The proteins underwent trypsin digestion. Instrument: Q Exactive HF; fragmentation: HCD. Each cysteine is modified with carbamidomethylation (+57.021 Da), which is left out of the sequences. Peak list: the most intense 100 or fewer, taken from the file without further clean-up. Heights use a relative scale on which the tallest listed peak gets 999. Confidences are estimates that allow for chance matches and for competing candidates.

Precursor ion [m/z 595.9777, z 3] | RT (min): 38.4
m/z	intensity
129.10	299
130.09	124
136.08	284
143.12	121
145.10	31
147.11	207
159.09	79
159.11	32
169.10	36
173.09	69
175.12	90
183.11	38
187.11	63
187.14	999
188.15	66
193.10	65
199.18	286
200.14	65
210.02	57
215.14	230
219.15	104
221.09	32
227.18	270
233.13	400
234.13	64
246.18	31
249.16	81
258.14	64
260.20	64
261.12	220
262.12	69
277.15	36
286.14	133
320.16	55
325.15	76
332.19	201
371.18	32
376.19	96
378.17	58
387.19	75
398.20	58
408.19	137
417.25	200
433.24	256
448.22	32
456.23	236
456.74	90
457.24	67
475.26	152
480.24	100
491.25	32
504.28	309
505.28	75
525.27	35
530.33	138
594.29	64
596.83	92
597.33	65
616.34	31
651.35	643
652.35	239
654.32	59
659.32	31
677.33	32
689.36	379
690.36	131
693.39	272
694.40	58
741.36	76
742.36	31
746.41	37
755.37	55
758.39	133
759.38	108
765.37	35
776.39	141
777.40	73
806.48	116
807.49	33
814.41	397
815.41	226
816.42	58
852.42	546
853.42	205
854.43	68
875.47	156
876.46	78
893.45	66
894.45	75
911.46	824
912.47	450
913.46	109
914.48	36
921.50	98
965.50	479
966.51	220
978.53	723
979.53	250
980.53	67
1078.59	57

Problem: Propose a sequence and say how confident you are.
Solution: AKEVNFSVPYFATGQK
Reliability: 0.99
Other contenders: none

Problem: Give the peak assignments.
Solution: 147.11 y1, 332.19 y3, 433.24 y4, 504.28 y5, 651.35 y6, 814.41 y7, 911.46 y8, 456.23 y8++, 200.14 b2, 689.36 b6, 776.39 b7, 875.47 b8, 129.10 y1-H2O, 130.09 y1-NH3, 258.14 y2-NH3, 893.45 y8-H2O, 183.11 b2-NH3, 525.27 b5-NH3, 758.39 b7-H2O, 320.16 int(FAT), 408.19 int(PYF), 448.22 int(VNFS), 136.08 imm. Y, 456.74 y8++ iso1, 457.24 y8++ iso2, 505.28 y5 iso1, 652.35 y6 iso1, 690.36 b6 iso1, 777.40 b7 iso1, 815.41 y7 iso1, 816.42 y7 iso2, 894.45 y8-H2O iso1, 912.47 y8 iso1

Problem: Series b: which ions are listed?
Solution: b2, b6, b7 and b8.

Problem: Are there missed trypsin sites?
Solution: 1, located after K2.